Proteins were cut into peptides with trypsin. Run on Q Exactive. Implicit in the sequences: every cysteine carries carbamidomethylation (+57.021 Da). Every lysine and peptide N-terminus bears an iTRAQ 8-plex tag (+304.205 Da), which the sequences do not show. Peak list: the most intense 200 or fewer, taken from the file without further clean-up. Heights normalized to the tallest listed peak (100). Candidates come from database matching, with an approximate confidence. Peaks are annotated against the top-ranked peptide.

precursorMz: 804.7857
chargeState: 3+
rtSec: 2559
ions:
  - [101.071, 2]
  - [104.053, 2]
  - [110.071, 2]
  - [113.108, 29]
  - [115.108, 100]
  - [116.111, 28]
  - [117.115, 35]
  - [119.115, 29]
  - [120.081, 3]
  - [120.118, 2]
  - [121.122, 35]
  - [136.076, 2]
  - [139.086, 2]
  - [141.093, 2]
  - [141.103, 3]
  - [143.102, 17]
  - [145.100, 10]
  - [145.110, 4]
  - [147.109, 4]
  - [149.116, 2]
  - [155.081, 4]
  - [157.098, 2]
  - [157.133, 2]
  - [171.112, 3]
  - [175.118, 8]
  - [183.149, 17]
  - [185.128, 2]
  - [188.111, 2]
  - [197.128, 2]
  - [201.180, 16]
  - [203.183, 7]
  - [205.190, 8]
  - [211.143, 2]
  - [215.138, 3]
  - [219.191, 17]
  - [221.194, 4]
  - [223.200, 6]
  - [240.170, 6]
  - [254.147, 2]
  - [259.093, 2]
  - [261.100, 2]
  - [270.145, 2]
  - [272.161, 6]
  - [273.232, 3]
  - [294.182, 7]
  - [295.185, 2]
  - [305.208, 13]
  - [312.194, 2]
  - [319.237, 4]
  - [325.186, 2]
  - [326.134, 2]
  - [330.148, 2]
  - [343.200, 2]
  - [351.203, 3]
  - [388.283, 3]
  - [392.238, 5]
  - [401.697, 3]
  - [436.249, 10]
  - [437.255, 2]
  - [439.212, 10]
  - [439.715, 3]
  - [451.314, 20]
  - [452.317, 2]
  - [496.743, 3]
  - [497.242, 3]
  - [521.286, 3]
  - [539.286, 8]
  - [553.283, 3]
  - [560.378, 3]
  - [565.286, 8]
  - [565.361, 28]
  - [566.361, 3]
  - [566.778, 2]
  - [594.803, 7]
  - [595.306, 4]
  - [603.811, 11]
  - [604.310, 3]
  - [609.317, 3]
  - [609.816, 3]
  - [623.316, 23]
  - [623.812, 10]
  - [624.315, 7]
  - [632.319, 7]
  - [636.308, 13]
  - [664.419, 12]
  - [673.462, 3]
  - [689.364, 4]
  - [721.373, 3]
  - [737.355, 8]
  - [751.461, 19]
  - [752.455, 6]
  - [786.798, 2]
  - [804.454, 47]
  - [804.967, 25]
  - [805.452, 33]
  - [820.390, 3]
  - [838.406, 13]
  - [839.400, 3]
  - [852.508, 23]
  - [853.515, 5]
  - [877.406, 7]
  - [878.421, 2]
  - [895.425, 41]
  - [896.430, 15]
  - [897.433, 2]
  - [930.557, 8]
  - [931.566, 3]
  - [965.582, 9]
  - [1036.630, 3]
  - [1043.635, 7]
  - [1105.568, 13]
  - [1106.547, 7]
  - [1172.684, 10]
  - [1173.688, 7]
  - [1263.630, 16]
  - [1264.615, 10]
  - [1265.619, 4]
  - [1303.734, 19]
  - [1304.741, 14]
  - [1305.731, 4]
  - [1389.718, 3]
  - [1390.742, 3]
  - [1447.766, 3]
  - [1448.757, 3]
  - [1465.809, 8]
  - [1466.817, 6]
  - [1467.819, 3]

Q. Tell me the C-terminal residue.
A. K, that is, lysine.

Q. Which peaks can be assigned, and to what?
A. y1 (451.314); y2 (565.361); y3 (664.419); y4 (751.461); y5 (852.508); y6 (965.582); y7 (1036.630); b1 (392.238); b2 (521.286); b3 (636.308); b4 (737.355); b5 (838.406); b6 (895.425); b8 (1105.568); b10 (1263.630); b12 (1447.766); b5-H2O (820.390); b6-H2O (877.406); int(ITG-H2O) (254.147); int(ITG) (272.161); cleaved tag (305.208); reporter (113.108); reporter (115.108); reporter (116.111); reporter (117.115); reporter (119.115); reporter (120.118); reporter (121.122); y1 M+1 (452.317); y2 M+1 (566.361); y5 M+1 (853.515); b6 M+1 (896.430); b6 M+2 (897.433); b12 M+1 (1448.757)

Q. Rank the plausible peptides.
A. SEDTTGPITGLALTSVNK (99%)

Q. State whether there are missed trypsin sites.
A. No site was missed.

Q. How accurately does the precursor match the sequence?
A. Calc. m/z 804.7862, error -0.7 ppm.

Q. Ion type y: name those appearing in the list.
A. y1, y2, y3, y4, y5, y6 and y7.